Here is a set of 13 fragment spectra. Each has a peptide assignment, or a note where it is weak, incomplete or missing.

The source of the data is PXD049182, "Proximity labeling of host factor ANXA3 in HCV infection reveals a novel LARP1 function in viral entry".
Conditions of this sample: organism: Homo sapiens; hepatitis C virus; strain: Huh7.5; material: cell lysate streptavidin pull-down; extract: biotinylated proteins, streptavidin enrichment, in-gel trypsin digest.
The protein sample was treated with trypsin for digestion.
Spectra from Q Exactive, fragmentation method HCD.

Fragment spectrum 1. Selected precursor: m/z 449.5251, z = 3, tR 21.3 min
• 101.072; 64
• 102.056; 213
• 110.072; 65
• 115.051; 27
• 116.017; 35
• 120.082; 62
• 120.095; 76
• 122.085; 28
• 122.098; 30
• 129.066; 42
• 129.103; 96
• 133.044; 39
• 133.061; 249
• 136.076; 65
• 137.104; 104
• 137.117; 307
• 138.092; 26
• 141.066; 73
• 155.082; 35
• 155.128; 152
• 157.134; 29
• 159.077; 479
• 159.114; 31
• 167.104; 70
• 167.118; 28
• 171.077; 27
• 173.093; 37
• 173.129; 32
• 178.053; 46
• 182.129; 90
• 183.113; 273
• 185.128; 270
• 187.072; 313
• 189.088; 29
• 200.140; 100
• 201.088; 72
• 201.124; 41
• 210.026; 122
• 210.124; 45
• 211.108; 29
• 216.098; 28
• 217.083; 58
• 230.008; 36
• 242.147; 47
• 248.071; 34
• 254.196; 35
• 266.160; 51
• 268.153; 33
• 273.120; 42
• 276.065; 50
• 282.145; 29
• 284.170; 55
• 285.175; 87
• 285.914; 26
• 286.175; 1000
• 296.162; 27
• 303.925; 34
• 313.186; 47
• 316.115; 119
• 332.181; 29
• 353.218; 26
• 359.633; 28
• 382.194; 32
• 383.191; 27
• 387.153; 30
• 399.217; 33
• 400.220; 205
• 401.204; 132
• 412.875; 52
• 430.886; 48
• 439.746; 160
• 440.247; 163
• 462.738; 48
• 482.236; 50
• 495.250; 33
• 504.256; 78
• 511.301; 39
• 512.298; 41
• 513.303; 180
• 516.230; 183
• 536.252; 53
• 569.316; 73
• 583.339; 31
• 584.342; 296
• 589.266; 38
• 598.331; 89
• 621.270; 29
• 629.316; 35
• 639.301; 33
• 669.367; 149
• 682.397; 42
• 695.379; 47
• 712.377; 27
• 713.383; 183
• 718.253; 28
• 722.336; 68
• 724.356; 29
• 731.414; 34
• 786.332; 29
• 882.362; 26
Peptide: DC[Carbamidomethyl]M[Oxidation]R[Label:13C(6)15N(4)]ELDDTR[Label:13C(6)15N(4)]
Estimated probability: 99%
PTMs: carbamidomethylation on C2, oxidation on M3, a heavy SILAC label on R4 and a heavy SILAC label on R10
Elemental formula: C37[13C]12H83N9[15N]8O22S2
Annotation:
m/z 286.175: y2+
m/z 185.128: y1+
m/z 102.056: imm E
m/z 516.230: y4+
m/z 401.204: y3+
m/z 504.256: y8-CH4SO++
m/z 536.252: y8++
m/z 276.065: b2+
m/z 462.738: y7++
m/z 133.044: imm C(cam)
m/z 629.316: y5+
m/z 248.071: a2+
m/z 167.118: y1-H2O+
m/z 359.633: b5++
m/z 718.253: b5+
m/z 383.191: y3-H2O+
m/z 882.362: b7-CH4SO+

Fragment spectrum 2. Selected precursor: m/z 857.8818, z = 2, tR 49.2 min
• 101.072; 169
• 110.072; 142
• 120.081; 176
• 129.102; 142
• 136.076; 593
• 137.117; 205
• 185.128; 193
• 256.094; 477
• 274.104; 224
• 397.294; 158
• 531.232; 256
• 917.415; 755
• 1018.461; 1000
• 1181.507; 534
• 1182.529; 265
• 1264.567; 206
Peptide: GTDIM[Oxidation]YTGTLDC[Carbamidomethyl]WR[Label:13C(6)15N(4)]
Estimated probability: 90%
PTMs: oxidation on M5, carbamidomethylation on C12 and a heavy SILAC label on R14
Elemental formula: C66[13C]6H109N15[15N]4O25S2
Annotation:
m/z 1018.461: y8+
m/z 917.415: y7+
m/z 136.076: imm Y
m/z 1181.507: y9+
m/z 256.094: b3-H2O+
m/z 531.232: y3+
m/z 274.104: b3+
m/z 1264.567: y10-CH4SO+
m/z 185.128: y1+

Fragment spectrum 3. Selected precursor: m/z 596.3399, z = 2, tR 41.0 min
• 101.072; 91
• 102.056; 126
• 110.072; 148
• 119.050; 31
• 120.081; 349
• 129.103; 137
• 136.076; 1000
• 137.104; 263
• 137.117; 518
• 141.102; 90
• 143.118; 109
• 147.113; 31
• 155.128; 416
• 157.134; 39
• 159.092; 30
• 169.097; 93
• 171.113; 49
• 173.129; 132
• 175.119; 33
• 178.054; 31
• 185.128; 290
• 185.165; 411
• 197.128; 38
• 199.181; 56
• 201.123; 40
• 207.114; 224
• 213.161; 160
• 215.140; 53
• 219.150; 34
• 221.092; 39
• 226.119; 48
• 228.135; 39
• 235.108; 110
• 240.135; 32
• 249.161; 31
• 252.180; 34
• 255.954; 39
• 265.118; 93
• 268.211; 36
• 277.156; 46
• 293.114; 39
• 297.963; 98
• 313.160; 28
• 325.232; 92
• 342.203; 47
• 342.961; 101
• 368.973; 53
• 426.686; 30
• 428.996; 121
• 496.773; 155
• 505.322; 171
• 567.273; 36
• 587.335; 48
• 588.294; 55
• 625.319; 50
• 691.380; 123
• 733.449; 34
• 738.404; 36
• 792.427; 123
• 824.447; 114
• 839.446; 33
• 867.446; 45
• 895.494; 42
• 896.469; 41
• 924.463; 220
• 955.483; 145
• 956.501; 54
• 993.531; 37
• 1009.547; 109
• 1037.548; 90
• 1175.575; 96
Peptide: R[Label:13C(6)15N(4)]DELTLEGIK[Label:13C(6)15N(2)]
Estimated probability: 60%
Not ruled out: other, 40%
Annotation:
m/z 137.117: y1-H2O+
m/z 155.128: y1+
m/z 924.463: b8+
m/z 102.056: imm E
m/z 265.118: b2-NH3+
m/z 325.232: y3+
m/z 1037.548: b9+
m/z 625.319: b5+
m/z 587.335: prec-H2O++
m/z 867.446: b7+
m/z 896.469: a8+
m/z 268.211: y2+
m/z 738.404: b6+
m/z 839.446: a7+
m/z 313.160: b5++

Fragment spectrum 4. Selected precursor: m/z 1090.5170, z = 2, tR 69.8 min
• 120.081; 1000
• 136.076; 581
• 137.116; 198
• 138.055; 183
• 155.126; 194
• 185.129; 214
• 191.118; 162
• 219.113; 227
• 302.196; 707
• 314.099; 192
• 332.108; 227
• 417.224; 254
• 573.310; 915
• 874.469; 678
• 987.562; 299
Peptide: FADDTYTESYISTIGVDFK[Label:13C(6)15N(2)]
Estimated probability: 90%
PTMs: a heavy SILAC label on K19
Elemental formula: C93[13C]6H142N18[15N]2O35
Annotation:
m/z 120.081: imm F
m/z 573.310: y5+
m/z 302.196: y2+
m/z 874.469: y8+
m/z 136.076: imm Y
m/z 987.562: y9+
m/z 417.224: y3+
m/z 219.113: b2+
m/z 332.108: internal DDT
m/z 137.116: y1-H2O+
m/z 155.126: y1+
m/z 314.099: internal DDT-H2O
m/z 191.118: a2+

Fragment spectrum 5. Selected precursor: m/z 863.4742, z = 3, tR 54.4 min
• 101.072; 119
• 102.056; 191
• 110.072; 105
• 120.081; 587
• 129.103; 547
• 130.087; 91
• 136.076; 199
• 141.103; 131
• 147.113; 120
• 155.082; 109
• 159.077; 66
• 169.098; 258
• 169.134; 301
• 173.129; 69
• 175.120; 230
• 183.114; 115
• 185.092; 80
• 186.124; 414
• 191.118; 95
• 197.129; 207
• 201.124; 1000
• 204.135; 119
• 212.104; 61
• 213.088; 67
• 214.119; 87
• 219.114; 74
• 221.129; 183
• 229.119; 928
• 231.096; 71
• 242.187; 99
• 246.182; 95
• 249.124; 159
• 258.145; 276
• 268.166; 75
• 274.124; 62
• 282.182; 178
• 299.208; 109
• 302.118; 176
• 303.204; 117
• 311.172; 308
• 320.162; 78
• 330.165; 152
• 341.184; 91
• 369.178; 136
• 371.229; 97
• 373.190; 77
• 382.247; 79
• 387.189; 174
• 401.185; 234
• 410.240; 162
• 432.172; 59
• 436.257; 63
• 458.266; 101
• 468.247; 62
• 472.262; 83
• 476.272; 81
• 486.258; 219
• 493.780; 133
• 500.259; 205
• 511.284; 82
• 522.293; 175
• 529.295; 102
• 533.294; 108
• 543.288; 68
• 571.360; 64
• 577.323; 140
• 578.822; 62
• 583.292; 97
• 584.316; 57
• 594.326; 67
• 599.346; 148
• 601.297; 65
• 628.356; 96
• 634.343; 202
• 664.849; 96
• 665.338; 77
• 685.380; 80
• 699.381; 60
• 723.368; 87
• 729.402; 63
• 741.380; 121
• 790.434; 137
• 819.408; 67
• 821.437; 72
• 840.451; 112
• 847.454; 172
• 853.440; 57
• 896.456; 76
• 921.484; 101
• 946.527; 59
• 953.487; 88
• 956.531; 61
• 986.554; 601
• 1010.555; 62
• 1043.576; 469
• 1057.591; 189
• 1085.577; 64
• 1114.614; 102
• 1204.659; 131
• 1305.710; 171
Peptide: VETGVLK[Carbamidomethyl]PGM[Oxidation]VVTFAPVNVTTEVK
Estimated probability: 70%
Not ruled out: other, 30%
Annotation:
m/z 201.124: a2+
m/z 229.119: b2+
m/z 986.554: y9+
m/z 120.081: imm F
m/z 129.103: y1-H2O+
m/z 1043.576: y19-NH3++
m/z 186.124: internal VN-CO
m/z 311.172: internal PVN
m/z 169.134: internal PV-CO
m/z 258.145: internal TGV
m/z 169.098: internal AP
m/z 401.185: internal PGM[Oxidation]V
m/z 486.258: b5+
m/z 197.129: internal PV
m/z 102.056: imm E
m/z 1057.591: y10+
m/z 221.129: internal TF-CO
m/z 302.118: internal PGM[Oxidation]
m/z 387.189: b4+
m/z 1305.710: y12+
m/z 410.240: internal PVNV
m/z 249.124: internal TF
m/z 330.165: b3+
m/z 599.346: b6+
m/z 577.323: y5+
m/z 790.434: y7+
m/z 369.178: b4-H2O+
m/z 493.780: y9++
m/z 1204.659: y11+
m/z 141.103: internal AP-CO
m/z 147.113: y1+
m/z 299.208: internal LK[Carbamidomethyl]
m/z 155.082: internal PG
m/z 529.295: y10++
m/z 458.266: y4-H2O+
m/z 371.229: internal TGVL
m/z 191.118: internal FA-CO
m/z 246.182: y2+
m/z 130.087: y1-NH3+
m/z 214.119: internal VN
m/z 476.272: y4+
m/z 320.162: internal TFA
m/z 268.166: internal APV
m/z 219.114: internal FA
m/z 231.096: internal ET
m/z 543.288: b10++
m/z 594.326: y11-NH3++
m/z 213.088: internal ET-H2O
m/z 159.077: internal TG
m/z 1085.577: b10+
m/z 468.247: b5-H2O+

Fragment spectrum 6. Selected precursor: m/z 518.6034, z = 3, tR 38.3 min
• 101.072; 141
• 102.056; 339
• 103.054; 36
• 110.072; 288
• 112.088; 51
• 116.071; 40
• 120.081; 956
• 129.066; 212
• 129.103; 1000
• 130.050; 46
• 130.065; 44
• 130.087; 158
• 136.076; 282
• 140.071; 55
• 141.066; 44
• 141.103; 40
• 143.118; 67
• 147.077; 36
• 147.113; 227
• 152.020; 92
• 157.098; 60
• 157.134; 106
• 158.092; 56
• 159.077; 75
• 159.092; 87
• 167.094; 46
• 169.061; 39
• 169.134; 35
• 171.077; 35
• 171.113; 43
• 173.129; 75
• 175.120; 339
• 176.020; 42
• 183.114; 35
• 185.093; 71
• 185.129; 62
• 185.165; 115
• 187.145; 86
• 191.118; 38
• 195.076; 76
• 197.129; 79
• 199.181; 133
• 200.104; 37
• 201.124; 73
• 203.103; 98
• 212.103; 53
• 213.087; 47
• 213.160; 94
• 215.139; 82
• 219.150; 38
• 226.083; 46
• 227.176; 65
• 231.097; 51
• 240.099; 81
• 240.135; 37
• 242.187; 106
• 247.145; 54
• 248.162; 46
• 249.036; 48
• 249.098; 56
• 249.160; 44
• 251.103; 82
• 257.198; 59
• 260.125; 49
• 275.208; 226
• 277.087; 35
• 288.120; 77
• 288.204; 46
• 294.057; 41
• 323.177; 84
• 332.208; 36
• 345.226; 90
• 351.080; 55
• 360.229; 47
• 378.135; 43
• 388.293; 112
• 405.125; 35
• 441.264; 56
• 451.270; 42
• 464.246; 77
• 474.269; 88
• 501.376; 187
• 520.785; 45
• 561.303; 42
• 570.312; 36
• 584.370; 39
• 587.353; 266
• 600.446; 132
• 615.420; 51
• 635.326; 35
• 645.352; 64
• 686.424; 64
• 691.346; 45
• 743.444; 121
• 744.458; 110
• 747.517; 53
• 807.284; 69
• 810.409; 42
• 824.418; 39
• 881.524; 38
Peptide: TEM[Oxidation]ENE[Carbamidomethyl]FVLIKK
Estimated probability: 25%
Not ruled out: TEM[Oxidation]E[Carbamidomethyl]NEFVLIKK, 25%; [Carbamidomethyl]-TEM[Oxidation]ENEFVLIKK, 20%; other, 30%
Annotation (best match):
m/z 129.103: y1-H2O+
m/z 120.081: imm F
m/z 102.056: imm E
m/z 147.113: y1+
m/z 275.208: y2+
m/z 501.376: y4+
m/z 130.087: y1-NH3+
m/z 600.446: y5+
m/z 388.293: y3+
m/z 203.103: a2+
m/z 807.284: b6+
m/z 257.198: y2-H2O+
m/z 747.517: y6+
m/z 231.097: b2+
m/z 360.229: internal FVL
m/z 213.087: b2-H2O+
m/z 378.135: b3+

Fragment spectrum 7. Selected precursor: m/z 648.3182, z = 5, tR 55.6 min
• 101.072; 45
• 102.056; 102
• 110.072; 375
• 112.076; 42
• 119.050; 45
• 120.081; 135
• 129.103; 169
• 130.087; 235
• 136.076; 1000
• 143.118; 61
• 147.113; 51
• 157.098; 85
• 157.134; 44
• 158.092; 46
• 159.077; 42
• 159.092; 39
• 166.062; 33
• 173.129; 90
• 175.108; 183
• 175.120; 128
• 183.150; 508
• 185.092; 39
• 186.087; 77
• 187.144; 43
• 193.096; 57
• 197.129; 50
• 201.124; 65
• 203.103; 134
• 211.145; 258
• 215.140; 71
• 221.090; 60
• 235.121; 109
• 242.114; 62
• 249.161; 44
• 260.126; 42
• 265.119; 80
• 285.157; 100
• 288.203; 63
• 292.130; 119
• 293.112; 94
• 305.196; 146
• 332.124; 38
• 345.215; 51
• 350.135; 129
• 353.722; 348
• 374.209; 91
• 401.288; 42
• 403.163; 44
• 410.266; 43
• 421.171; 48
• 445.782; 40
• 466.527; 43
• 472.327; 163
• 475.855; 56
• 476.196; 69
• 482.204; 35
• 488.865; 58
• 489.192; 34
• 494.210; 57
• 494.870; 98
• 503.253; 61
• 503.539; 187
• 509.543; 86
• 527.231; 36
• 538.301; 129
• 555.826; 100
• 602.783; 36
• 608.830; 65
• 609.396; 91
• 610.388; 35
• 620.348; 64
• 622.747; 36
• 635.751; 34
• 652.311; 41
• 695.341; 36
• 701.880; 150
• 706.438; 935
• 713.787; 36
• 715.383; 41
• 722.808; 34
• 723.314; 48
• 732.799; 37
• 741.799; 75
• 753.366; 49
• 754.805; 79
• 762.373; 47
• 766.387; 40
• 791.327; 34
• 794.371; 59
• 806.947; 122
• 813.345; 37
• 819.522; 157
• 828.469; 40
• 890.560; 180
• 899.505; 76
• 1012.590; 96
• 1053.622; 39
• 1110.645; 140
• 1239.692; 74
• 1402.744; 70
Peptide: TTGIVM[Oxidation]DSGDGVTHTVPIYEGYALPHAILR and a calcium ion in place of two protons (+37.947 Da), position not fixed by the fragments
Estimated probability: 90%
Annotation:
m/z 136.076: imm Y
m/z 706.438: y6+
m/z 183.150: internal PI-CO
m/z 110.072: imm H
m/z 353.722: y6++
m/z 211.145: internal PI
m/z 175.108: a2+
m/z 890.560: y8+
m/z 129.103: internal GV-CO
m/z 472.327: y4+
m/z 819.522: y7+
m/z 701.880: y12++
m/z 305.196: y5++
m/z 1110.645: y10+
m/z 203.103: b2+
m/z 538.301: y14+++
m/z 350.135: internal YEG
m/z 175.120: y1+
m/z 806.947: y14++
m/z 292.130: internal GYA
m/z 235.121: internal PH
m/z 102.056: imm E
m/z 555.826: y10++
m/z 293.112: internal YE
m/z 374.209: internal PIY
m/z 173.129: internal VT-CO
m/z 157.098: internal GV
m/z 265.119: internal YE-CO
m/z 754.805: b15-H2O++
m/z 1239.692: y11+
m/z 1402.744: y12+
m/z 201.124: internal VT
m/z 620.348: y11++
m/z 288.203: y2+
m/z 242.114: b3-H2O+
m/z 503.253: internal PIYE
m/z 197.129: internal VP
m/z 421.171: internal EGYA
m/z 158.092: y1-NH3+
m/z 410.266: y7++
m/z 401.288: y3+
m/z 159.077: internal TG
m/z 260.126: b3+
m/z 445.782: y8++
m/z 185.092: b2-H2O+
m/z 1053.622: y9+
m/z 332.124: internal YEG-H2O
m/z 813.345: b16++

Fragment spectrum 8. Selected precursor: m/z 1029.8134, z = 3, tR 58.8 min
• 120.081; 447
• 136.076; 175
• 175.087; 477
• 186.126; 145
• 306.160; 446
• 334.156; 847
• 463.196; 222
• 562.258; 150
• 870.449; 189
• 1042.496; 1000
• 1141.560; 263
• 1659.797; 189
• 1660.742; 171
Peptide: FWEVISDEHGIDPSGNYVGDSDLQLER[Label:13C(6)15N(4)]
Estimated probability: 90%
PTMs: a heavy SILAC label on R27
Elemental formula: C129[13C]6H197N31[15N]4O48
Annotation:
m/z 1042.496: y9+
m/z 334.156: b2+
m/z 120.081: imm F
m/z 306.160: a2+
m/z 1141.560: y10+
m/z 463.196: b3+
m/z 870.449: y7+
m/z 1659.797: y15+
m/z 136.076: imm Y
m/z 562.258: b4+

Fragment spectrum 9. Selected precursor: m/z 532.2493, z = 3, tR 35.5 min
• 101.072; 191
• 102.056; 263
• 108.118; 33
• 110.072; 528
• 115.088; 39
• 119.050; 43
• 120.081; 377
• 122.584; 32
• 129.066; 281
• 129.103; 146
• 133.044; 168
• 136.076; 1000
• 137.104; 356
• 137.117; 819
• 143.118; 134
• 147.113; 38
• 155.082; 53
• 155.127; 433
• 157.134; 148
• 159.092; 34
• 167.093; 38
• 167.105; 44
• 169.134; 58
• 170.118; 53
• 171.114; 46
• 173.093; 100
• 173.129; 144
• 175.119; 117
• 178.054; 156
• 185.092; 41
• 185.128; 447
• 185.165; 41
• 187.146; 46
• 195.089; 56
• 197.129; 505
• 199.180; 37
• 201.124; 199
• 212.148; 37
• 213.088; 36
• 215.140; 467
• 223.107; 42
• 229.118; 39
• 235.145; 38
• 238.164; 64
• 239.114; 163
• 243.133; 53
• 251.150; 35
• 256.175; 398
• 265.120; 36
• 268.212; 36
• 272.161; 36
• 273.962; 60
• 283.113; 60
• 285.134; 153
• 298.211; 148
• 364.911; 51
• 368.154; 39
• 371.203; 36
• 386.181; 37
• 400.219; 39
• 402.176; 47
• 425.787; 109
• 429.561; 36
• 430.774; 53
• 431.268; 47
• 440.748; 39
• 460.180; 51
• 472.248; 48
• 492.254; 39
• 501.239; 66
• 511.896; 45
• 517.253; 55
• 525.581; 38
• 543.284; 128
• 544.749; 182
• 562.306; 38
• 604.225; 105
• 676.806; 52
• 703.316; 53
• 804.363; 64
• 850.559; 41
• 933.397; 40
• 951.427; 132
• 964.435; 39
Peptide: EIYTHFTC[Carbamidomethyl]ATDTK[Label:13C(6)15N(2)]
Estimated probability: 99%
PTMs: carbamidomethylation on C8 and a heavy SILAC label on K13
Elemental formula: C63[13C]6H103N15[15N]2O24S
Annotation:
m/z 136.076: imm Y
m/z 137.117: y1-H2O+
m/z 110.072: imm H
m/z 215.140: a2+
m/z 155.127: y1+
m/z 256.175: y2+
m/z 120.081: imm F
m/z 102.056: a1+
m/z 544.749: y9++
m/z 133.044: imm C(cam)
m/z 951.427: y8+
m/z 543.284: y5+
m/z 238.164: y2-H2O+
m/z 804.363: y7+
m/z 243.133: b2+
m/z 703.316: y6+
m/z 676.806: y11++
m/z 472.248: y4+
m/z 402.176: internal YTH
m/z 386.181: internal THF
m/z 371.203: y3+

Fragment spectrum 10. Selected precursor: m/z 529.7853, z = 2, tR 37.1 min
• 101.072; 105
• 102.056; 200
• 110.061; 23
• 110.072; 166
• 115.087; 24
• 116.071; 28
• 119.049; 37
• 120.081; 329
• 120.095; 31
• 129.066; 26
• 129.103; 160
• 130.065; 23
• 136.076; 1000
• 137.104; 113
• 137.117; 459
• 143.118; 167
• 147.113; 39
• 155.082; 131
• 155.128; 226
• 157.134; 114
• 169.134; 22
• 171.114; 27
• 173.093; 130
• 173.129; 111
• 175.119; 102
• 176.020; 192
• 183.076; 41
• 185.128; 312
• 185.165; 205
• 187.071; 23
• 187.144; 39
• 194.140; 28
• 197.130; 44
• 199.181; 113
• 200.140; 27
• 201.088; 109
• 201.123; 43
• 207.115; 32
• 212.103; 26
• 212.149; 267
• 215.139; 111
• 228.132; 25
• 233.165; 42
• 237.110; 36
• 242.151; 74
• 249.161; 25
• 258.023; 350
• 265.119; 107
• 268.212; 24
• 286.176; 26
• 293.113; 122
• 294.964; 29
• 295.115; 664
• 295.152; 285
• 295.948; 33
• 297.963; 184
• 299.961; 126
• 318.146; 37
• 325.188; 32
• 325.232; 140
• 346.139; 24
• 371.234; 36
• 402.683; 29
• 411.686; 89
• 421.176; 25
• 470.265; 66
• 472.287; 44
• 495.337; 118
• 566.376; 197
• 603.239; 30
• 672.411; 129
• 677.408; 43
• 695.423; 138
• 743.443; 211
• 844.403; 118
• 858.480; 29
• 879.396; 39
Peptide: EAYEAGLIGK[Label:13C(6)15N(2)]
Estimated probability: 99%
PTMs: a heavy SILAC label on K10
Elemental formula: C41[13C]6H75N9[15N]2O16
Annotation:
m/z 136.076: imm Y
m/z 137.117: y1-H2O+
m/z 212.149: y2+
m/z 155.128: y1+
m/z 102.056: a1+
m/z 566.376: y6+
m/z 325.232: y3+
m/z 695.423: y7+
m/z 173.093: a2+
m/z 495.337: y5+
m/z 201.088: b2+
m/z 242.151: internal AGL
m/z 677.408: y7-H2O+
m/z 183.076: b2-H2O+
m/z 603.239: b6-H2O+
m/z 858.480: y8+
m/z 194.140: y2-H2O+
m/z 421.176: internal YEAG
m/z 346.139: b3-H2O+

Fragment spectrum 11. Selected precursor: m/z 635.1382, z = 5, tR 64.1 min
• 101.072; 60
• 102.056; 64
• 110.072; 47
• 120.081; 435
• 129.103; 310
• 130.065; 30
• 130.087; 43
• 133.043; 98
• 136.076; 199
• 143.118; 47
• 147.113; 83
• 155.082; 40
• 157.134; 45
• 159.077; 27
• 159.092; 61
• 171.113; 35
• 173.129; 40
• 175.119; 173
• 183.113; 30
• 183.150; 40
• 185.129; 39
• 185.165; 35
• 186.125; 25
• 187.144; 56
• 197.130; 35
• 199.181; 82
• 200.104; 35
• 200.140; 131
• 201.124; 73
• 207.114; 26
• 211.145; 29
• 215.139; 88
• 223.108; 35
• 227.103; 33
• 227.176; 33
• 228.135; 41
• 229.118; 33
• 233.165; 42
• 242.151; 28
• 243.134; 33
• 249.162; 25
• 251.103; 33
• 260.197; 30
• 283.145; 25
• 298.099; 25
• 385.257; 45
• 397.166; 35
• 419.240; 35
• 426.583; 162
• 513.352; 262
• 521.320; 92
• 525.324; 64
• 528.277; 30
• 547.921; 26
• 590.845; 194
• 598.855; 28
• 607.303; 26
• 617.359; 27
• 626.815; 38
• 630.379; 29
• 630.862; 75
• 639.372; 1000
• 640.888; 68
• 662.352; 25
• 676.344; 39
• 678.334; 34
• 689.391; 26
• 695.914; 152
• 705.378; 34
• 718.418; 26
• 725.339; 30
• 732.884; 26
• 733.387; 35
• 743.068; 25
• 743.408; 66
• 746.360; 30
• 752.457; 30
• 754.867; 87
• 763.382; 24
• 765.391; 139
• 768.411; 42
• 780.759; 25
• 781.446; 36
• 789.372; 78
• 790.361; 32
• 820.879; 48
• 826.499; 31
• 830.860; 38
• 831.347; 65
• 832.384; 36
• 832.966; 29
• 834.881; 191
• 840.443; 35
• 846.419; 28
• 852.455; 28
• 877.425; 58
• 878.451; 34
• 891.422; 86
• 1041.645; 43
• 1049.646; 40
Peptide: KDGNASGTTLLEALDC[Carbamidomethyl]ILPPTRPTDKPLR with a sodium ion in place of a proton (+21.982 Da); the site is not settled
Estimated probability: 40%
Not ruled out: other, 60%
Annotation:
m/z 639.372: y11++
m/z 513.352: y4+
m/z 590.845: y10++
m/z 834.881: b16++
m/z 175.119: y1+
m/z 426.583: y11+++
m/z 695.914: y12++
m/z 133.043: imm C(cam)
m/z 754.867: b15++
m/z 891.422: b17++
m/z 630.862: y11-NH3++
m/z 385.257: y3+
m/z 832.384: b9+
m/z 705.378: y18+++
m/z 227.103: b2-NH3+
m/z 746.360: b15-NH3++
m/z 752.457: y13++
m/z 780.759: y20+++
m/z 743.068: y19+++

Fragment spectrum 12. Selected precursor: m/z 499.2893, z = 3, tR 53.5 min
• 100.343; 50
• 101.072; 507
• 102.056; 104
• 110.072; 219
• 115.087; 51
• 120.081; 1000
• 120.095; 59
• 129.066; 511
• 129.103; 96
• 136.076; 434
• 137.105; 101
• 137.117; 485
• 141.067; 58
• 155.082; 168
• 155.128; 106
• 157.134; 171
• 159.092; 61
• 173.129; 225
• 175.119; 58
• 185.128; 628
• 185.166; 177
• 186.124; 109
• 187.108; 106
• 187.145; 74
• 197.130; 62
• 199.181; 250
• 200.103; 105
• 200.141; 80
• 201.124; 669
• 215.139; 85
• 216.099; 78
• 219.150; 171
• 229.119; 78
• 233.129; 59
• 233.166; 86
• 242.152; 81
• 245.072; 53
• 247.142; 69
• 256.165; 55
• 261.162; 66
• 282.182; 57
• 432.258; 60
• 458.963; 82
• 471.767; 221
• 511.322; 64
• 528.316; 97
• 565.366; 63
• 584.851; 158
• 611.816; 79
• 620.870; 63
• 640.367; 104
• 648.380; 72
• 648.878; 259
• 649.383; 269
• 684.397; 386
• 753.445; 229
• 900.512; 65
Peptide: GAAGALLVYDITR[Label:13C(6)15N(4)]R[Label:13C(6)15N(4)]
Estimated probability: 99%
PTMs: a heavy SILAC label on R13 and a heavy SILAC label on R14
Elemental formula: C53[13C]12H110N12[15N]8O19
Annotation:
m/z 185.128: y1+
m/z 129.066: b2+
m/z 101.072: a2+
m/z 136.076: imm Y
m/z 684.397: y12++
m/z 649.383: y11++ 13C
m/z 648.878: y11++
m/z 471.767: y7++
m/z 584.851: y9++
m/z 200.103: b3+
m/z 640.367: y11-NH3++
m/z 528.316: y8++
m/z 565.366: y4+

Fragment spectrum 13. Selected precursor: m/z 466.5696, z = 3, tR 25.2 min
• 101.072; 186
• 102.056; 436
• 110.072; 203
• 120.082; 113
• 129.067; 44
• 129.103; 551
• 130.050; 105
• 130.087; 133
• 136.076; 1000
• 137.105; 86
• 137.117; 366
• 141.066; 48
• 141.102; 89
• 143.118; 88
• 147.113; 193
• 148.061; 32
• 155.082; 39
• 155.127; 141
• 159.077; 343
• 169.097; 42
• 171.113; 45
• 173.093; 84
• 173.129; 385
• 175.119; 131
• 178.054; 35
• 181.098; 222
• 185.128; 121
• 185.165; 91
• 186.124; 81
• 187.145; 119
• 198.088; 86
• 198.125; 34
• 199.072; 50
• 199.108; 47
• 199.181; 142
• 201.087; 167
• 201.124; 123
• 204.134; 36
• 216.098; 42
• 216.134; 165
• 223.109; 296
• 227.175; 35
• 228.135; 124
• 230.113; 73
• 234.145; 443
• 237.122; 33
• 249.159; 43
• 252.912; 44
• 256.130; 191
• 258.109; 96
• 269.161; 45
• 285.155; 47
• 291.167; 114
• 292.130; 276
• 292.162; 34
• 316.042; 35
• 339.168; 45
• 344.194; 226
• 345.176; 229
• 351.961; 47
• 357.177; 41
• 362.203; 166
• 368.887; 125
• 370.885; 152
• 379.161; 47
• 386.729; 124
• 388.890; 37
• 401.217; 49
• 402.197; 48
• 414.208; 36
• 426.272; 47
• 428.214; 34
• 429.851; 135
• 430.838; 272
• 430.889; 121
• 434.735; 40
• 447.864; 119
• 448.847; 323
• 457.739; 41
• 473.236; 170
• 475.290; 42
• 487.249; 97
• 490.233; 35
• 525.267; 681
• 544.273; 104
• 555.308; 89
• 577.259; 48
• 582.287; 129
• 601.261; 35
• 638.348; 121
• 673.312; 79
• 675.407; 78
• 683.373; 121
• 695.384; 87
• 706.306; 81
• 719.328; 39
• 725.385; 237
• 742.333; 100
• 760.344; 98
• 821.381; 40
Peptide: SKAE[Carbamidomethyl]AESLYQSK
Estimated probability: 70%
Not ruled out: other, 30%
Annotation:
m/z 136.076: imm Y
m/z 525.267: y4+
m/z 129.103: y1-H2O+
m/z 234.145: y2+
m/z 102.056: imm E
m/z 725.385: y6+
m/z 345.176: y3-NH3+
m/z 344.194: y3-H2O+
m/z 147.113: y1+
m/z 101.072: imm Q
m/z 473.236: b4+
m/z 362.203: y3+
m/z 216.134: b2+
m/z 130.087: y1-NH3+
m/z 638.348: y5+
m/z 544.273: b5+
m/z 742.333: b7-H2O+
m/z 760.344: b7+
m/z 173.093: y3-NH3++
m/z 673.312: b6+
m/z 379.161: internal YQS
m/z 199.108: b2-NH3+
m/z 269.161: b3-H2O+
m/z 428.214: b8-H2O++
m/z 198.125: b2-H2O+
m/z 237.122: b4++